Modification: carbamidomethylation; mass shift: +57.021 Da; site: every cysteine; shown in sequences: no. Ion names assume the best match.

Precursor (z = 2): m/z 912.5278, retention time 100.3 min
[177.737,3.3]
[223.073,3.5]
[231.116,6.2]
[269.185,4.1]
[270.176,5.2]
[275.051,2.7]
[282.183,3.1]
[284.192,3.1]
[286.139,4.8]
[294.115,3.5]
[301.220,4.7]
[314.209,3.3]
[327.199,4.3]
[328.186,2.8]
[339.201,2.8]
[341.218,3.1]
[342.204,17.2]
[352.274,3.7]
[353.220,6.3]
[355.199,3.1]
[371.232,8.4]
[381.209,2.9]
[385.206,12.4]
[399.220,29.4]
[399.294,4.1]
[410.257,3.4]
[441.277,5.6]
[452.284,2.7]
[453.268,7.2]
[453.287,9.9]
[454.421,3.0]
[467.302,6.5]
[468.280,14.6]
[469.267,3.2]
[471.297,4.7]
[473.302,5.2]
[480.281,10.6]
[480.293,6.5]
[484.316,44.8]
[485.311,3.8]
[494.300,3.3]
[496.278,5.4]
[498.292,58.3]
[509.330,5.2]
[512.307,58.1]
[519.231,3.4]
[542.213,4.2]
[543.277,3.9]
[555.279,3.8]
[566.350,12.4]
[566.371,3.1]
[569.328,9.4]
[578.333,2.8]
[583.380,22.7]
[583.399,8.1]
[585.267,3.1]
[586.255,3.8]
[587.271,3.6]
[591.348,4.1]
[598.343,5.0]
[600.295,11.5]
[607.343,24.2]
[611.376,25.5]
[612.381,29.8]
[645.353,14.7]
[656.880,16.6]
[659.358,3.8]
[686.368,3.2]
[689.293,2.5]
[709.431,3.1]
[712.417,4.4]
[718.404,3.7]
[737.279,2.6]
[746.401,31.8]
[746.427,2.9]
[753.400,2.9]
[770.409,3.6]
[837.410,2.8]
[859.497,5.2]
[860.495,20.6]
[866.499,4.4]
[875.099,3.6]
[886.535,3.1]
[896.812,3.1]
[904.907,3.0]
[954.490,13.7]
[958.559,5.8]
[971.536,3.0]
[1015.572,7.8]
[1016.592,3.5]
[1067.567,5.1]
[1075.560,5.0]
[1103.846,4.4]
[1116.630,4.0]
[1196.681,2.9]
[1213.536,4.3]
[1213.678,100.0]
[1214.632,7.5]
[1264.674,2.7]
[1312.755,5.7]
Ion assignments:
ion	m/z
y4	473.302
y6	645.353
y7	746.401
y8	859.497
y9	958.559
y10	1015.572
y11	1116.630
y12	1213.678
y12²⁺	607.343
y13	1312.755
y13²⁺	656.880
b3	284.192
b4	399.220
b5	512.307
b6	611.376
b9	866.499
y12-H2O²⁺	598.343
b4-H2O	381.209
b5-H2O	494.300
a5	484.316
a6	583.380
internal VIT	314.209
internal DIV	328.186
internal ILD	342.204
internal VPTG	355.199
internal PTGVI	468.280
internal PTGVIT	569.328
Match: GILDIVPTGVITGDNVLK (confidence 99%)
Modified residues: none
Chemical formula: C82H142N20O26
Calculated mass: 1823.0404 Da
Error: +0.3 ppm
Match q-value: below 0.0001
Protein: Fructose-bisphosphate aldolase (fba1, P36580)
Protein positions: 2-19
Precursor neutral mass: 1823.041 Da
Order taken from the database: G1-L3, G13-D14, N15-K18

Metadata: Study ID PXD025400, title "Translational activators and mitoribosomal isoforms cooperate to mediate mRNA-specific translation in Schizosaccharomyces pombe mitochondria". The sample was sourced from Schizosaccharomyces pombe 927. Sample conditions: material: mitochondria; extract: anti-cMyc immunoprecipitate. Digestion enzyme: trypsin. Tandem mass spectra were obtained on timsTOF Pro.